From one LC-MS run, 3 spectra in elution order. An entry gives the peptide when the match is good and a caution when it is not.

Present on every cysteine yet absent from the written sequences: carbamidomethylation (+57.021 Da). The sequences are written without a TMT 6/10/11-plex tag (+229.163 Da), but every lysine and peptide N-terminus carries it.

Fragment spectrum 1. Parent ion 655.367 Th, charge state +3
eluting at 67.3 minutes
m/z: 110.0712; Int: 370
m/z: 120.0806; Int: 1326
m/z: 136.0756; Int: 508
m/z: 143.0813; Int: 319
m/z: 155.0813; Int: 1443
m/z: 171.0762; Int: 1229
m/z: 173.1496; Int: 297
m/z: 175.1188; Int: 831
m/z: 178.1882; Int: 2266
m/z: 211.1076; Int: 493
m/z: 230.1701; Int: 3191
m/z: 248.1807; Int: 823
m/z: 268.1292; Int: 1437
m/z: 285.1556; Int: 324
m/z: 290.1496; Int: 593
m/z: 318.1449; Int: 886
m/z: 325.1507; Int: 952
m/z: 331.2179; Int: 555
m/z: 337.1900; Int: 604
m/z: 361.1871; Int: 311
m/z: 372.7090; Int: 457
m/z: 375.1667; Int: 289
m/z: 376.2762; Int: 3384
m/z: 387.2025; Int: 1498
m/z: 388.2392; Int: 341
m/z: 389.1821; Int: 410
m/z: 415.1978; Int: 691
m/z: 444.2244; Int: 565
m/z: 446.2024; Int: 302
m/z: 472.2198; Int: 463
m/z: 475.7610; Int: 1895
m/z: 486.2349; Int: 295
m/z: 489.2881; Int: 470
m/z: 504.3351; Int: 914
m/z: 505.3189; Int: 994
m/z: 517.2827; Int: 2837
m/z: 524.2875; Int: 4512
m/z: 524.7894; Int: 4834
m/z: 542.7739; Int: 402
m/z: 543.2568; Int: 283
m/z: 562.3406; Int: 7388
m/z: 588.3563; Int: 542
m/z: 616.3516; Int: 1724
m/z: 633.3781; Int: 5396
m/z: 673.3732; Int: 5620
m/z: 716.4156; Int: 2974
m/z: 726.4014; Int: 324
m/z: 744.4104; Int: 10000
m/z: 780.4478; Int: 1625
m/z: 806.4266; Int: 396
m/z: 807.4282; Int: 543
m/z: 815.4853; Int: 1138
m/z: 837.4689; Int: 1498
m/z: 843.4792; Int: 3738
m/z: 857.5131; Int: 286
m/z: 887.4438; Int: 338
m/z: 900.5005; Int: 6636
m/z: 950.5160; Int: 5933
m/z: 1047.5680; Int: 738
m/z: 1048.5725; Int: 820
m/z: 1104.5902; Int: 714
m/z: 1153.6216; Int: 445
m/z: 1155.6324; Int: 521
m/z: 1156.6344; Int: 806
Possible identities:
1) TREGALSMARATLAQR as its M+3 isotope	moderate
2) TREGALSMARATLAQ[Deamidated]R as its M+2 isotope	very weak
The extra dalton could be deamidation or an isotope peak.
Peak labels for the leading candidate:
m/z: 110.0712; Int: 370 (unassigned)
m/z: 120.0806; Int: 1326 (unassigned)
m/z: 136.0756; Int: 508 (unassigned)
m/z: 143.0813; Int: 319 (unassigned)
m/z: 155.0813; Int: 1443 (unassigned)
m/z: 171.0762; Int: 1229 (unassigned)
m/z: 173.1496; Int: 297 (unassigned)
m/z: 175.1188; Int: 831 (y1)
m/z: 178.1882; Int: 2266 (unassigned)
m/z: 211.1076; Int: 493 (unassigned)
m/z: 230.1701; Int: 3191 (tag ion)
m/z: 248.1807; Int: 823 (unassigned)
m/z: 268.1292; Int: 1437 (unassigned)
m/z: 285.1556; Int: 324 (unassigned)
m/z: 290.1496; Int: 593 (unassigned)
m/z: 318.1449; Int: 886 (unassigned)
m/z: 325.1507; Int: 952 (unassigned)
m/z: 331.2179; Int: 555 (b1)
m/z: 337.1900; Int: 604 (b4++)
m/z: 361.1871; Int: 311 (unassigned)
m/z: 372.7090; Int: 457 (b5++)
m/z: 375.1667; Int: 289 (unassigned)
m/z: 376.2762; Int: 3384 (unassigned)
m/z: 387.2025; Int: 1498 (unassigned)
m/z: 388.2392; Int: 341 (unassigned)
m/z: 389.1821; Int: 410 (unassigned)
m/z: 415.1978; Int: 691 (unassigned)
m/z: 444.2244; Int: 565 (unassigned)
m/z: 446.2024; Int: 302 (unassigned)
m/z: 472.2198; Int: 463 (unassigned)
m/z: 475.7610; Int: 1895 (unassigned)
m/z: 486.2349; Int: 295 (unassigned)
m/z: 489.2881; Int: 470 (unassigned)
m/z: 504.3351; Int: 914 (unassigned)
m/z: 505.3189; Int: 994 (unassigned)
m/z: 517.2827; Int: 2837 (unassigned)
m/z: 524.2875; Int: 4512 (unassigned)
m/z: 524.7894; Int: 4834 (unassigned)
m/z: 542.7739; Int: 402 (unassigned)
m/z: 543.2568; Int: 283 (unassigned)
m/z: 562.3406; Int: 7388 (unassigned)
m/z: 588.3563; Int: 542 (y5)
m/z: 616.3516; Int: 1724 (b3)
m/z: 633.3781; Int: 5396 (unassigned)
m/z: 673.3732; Int: 5620 (b4)
m/z: 716.4156; Int: 2974 (unassigned)
m/z: 726.4014; Int: 324 (b5-H2O)
m/z: 744.4104; Int: 10000 (b5)
m/z: 780.4478; Int: 1625 (unassigned)
m/z: 806.4266; Int: 396 (unassigned)
m/z: 807.4282; Int: 543 (y15-NH3++)
m/z: 815.4853; Int: 1138 (y7)
m/z: 837.4689; Int: 1498 (unassigned)
m/z: 843.4792; Int: 3738 (unassigned)
m/z: 857.5131; Int: 286 (b6)
m/z: 887.4438; Int: 338 (unassigned)
m/z: 900.5005; Int: 6636 (unassigned)
m/z: 950.5160; Int: 5933 (unassigned)
m/z: 1047.5680; Int: 738 (unassigned)
m/z: 1048.5725; Int: 820 (unassigned)
m/z: 1104.5902; Int: 714 (y10)
m/z: 1153.6216; Int: 445 (unassigned)
m/z: 1155.6324; Int: 521 (unassigned)
m/z: 1156.6344; Int: 806 (unassigned)

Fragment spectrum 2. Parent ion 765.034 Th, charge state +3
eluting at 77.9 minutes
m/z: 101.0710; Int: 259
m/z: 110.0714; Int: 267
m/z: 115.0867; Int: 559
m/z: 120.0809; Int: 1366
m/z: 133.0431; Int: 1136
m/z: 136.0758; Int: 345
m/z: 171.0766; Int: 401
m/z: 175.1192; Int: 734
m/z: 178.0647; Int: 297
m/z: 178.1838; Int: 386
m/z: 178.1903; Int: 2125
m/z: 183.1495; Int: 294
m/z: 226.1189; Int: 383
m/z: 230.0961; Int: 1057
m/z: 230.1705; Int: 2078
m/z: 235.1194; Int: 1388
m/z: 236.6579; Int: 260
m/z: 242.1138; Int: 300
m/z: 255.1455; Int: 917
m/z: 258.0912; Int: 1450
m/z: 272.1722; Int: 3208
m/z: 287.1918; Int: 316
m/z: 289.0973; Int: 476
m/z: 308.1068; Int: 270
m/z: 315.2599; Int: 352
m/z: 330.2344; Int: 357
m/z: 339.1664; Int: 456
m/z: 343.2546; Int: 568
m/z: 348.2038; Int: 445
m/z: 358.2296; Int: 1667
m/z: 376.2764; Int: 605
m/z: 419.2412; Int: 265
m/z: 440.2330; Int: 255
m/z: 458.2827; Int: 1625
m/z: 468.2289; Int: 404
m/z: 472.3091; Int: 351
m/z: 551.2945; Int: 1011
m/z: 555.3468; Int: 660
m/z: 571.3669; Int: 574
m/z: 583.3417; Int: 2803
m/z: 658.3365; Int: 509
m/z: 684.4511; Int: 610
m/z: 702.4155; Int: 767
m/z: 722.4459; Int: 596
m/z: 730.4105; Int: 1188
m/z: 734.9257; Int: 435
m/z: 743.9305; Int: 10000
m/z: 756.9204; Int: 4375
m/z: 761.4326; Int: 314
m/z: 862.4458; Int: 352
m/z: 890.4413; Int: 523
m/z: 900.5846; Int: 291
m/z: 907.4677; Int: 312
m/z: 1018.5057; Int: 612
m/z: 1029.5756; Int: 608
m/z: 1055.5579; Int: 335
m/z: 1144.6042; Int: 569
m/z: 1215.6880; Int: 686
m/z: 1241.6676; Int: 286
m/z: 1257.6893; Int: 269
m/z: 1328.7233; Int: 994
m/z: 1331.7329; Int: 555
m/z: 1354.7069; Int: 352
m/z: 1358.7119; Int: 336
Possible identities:
1) GAPQFCQPCPCPLPHLAN	strong
Peak labels:
m/z: 101.0710; Int: 259 (imm. Q)
m/z: 110.0714; Int: 267 (imm. H)
m/z: 115.0867; Int: 559 (unassigned)
m/z: 120.0809; Int: 1366 (imm. F)
m/z: 133.0431; Int: 1136 (imm. C(cam))
m/z: 136.0758; Int: 345 (unassigned)
m/z: 171.0766; Int: 401 (unassigned)
m/z: 175.1192; Int: 734 (unassigned)
m/z: 178.0647; Int: 297 (unassigned)
m/z: 178.1838; Int: 386 (unassigned)
m/z: 178.1903; Int: 2125 (unassigned)
m/z: 183.1495; Int: 294 (unassigned)
m/z: 226.1189; Int: 383 (unassigned)
m/z: 230.0961; Int: 1057 (unassigned)
m/z: 230.1705; Int: 2078 (tag ion)
m/z: 235.1194; Int: 1388 (unassigned)
m/z: 236.6579; Int: 260 (unassigned)
m/z: 242.1138; Int: 300 (unassigned)
m/z: 255.1455; Int: 917 (unassigned)
m/z: 258.0912; Int: 1450 (unassigned)
m/z: 272.1722; Int: 3208 (unassigned)
m/z: 287.1918; Int: 316 (b1)
m/z: 289.0973; Int: 476 (unassigned)
m/z: 308.1068; Int: 270 (unassigned)
m/z: 315.2599; Int: 352 (unassigned)
m/z: 330.2344; Int: 357 (a2)
m/z: 339.1664; Int: 456 (unassigned)
m/z: 343.2546; Int: 568 (unassigned)
m/z: 348.2038; Int: 445 (unassigned)
m/z: 358.2296; Int: 1667 (b2)
m/z: 376.2764; Int: 605 (unassigned)
m/z: 419.2412; Int: 265 (unassigned)
m/z: 440.2330; Int: 255 (unassigned)
m/z: 458.2827; Int: 1625 (unassigned)
m/z: 468.2289; Int: 404 (unassigned)
m/z: 472.3091; Int: 351 (unassigned)
m/z: 551.2945; Int: 1011 (y5)
m/z: 555.3468; Int: 660 (a4)
m/z: 571.3669; Int: 574 (unassigned)
m/z: 583.3417; Int: 2803 (b4)
m/z: 658.3365; Int: 509 (unassigned)
m/z: 684.4511; Int: 610 (unassigned)
m/z: 702.4155; Int: 767 (a5)
m/z: 722.4459; Int: 596 (unassigned)
m/z: 730.4105; Int: 1188 (b5)
m/z: 734.9257; Int: 435 (unassigned)
m/z: 743.9305; Int: 10000 (unassigned)
m/z: 756.9204; Int: 4375 (unassigned)
m/z: 761.4326; Int: 314 (y7)
m/z: 862.4458; Int: 352 (a6)
m/z: 890.4413; Int: 523 (b6)
m/z: 900.5846; Int: 291 (unassigned)
m/z: 907.4677; Int: 312 (unassigned)
m/z: 1018.5057; Int: 612 (b7)
m/z: 1029.5756; Int: 608 (unassigned)
m/z: 1055.5579; Int: 335 (unassigned)
m/z: 1144.6042; Int: 569 (unassigned)
m/z: 1215.6880; Int: 686 (unassigned)
m/z: 1241.6676; Int: 286 (unassigned)
m/z: 1257.6893; Int: 269 (unassigned)
m/z: 1328.7233; Int: 994 (unassigned)
m/z: 1331.7329; Int: 555 (unassigned)
m/z: 1354.7069; Int: 352 (unassigned)
m/z: 1358.7119; Int: 336 (unassigned)

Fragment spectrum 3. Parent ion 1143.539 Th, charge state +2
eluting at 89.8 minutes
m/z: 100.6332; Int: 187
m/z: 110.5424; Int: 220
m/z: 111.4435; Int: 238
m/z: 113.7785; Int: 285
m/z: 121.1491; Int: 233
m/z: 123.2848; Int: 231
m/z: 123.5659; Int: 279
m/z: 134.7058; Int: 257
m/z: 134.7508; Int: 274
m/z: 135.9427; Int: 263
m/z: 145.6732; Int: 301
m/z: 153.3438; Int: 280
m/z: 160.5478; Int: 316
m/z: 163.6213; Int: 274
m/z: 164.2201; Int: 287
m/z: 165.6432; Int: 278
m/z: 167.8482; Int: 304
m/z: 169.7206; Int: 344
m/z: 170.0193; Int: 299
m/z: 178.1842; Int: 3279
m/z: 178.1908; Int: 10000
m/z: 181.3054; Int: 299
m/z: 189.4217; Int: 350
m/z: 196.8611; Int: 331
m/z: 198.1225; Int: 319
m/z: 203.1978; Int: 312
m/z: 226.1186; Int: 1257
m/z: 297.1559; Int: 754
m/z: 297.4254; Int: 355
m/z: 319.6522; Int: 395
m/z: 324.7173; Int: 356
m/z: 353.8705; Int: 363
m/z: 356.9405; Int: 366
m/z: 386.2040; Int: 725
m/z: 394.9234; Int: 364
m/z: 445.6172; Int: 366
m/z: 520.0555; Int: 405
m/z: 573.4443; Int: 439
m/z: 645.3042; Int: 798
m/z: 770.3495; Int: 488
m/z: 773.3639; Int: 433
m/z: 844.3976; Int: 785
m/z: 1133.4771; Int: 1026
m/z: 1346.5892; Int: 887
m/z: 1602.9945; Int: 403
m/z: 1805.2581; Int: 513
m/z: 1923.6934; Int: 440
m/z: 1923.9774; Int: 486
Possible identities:
1) GDQDAGACEVNPLACLPQAA	strong
Peak labels:
m/z: 100.6332; Int: 187 (unassigned)
m/z: 110.5424; Int: 220 (unassigned)
m/z: 111.4435; Int: 238 (unassigned)
m/z: 113.7785; Int: 285 (unassigned)
m/z: 121.1491; Int: 233 (unassigned)
m/z: 123.2848; Int: 231 (unassigned)
m/z: 123.5659; Int: 279 (unassigned)
m/z: 134.7058; Int: 257 (unassigned)
m/z: 134.7508; Int: 274 (unassigned)
m/z: 135.9427; Int: 263 (unassigned)
m/z: 145.6732; Int: 301 (unassigned)
m/z: 153.3438; Int: 280 (unassigned)
m/z: 160.5478; Int: 316 (unassigned)
m/z: 163.6213; Int: 274 (unassigned)
m/z: 164.2201; Int: 287 (unassigned)
m/z: 165.6432; Int: 278 (unassigned)
m/z: 167.8482; Int: 304 (unassigned)
m/z: 169.7206; Int: 344 (unassigned)
m/z: 170.0193; Int: 299 (unassigned)
m/z: 178.1842; Int: 3279 (unassigned)
m/z: 178.1908; Int: 10000 (unassigned)
m/z: 181.3054; Int: 299 (unassigned)
m/z: 189.4217; Int: 350 (unassigned)
m/z: 196.8611; Int: 331 (unassigned)
m/z: 198.1225; Int: 319 (unassigned)
m/z: 203.1978; Int: 312 (unassigned)
m/z: 226.1186; Int: 1257 (unassigned)
m/z: 297.1559; Int: 754 (unassigned)
m/z: 297.4254; Int: 355 (unassigned)
m/z: 319.6522; Int: 395 (unassigned)
m/z: 324.7173; Int: 356 (unassigned)
m/z: 353.8705; Int: 363 (unassigned)
m/z: 356.9405; Int: 366 (unassigned)
m/z: 386.2040; Int: 725 (y4)
m/z: 394.9234; Int: 364 (unassigned)
m/z: 445.6172; Int: 366 (unassigned)
m/z: 520.0555; Int: 405 (unassigned)
m/z: 573.4443; Int: 439 (unassigned)
m/z: 645.3042; Int: 798 (b4)
m/z: 770.3495; Int: 488 (unassigned)
m/z: 773.3639; Int: 433 (b6)
m/z: 844.3976; Int: 785 (b7)
m/z: 1133.4771; Int: 1026 (b9)
m/z: 1346.5892; Int: 887 (b11)
m/z: 1602.9945; Int: 403 (unassigned)
m/z: 1805.2581; Int: 513 (unassigned)
m/z: 1923.6934; Int: 440 (unassigned)
m/z: 1923.9774; Int: 486 (unassigned)

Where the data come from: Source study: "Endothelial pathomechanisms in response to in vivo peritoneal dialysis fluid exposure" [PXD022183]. The analysed material came from Homo sapiens. The sample was digested using trypsin. Acquisition: HCD on Q Exactive.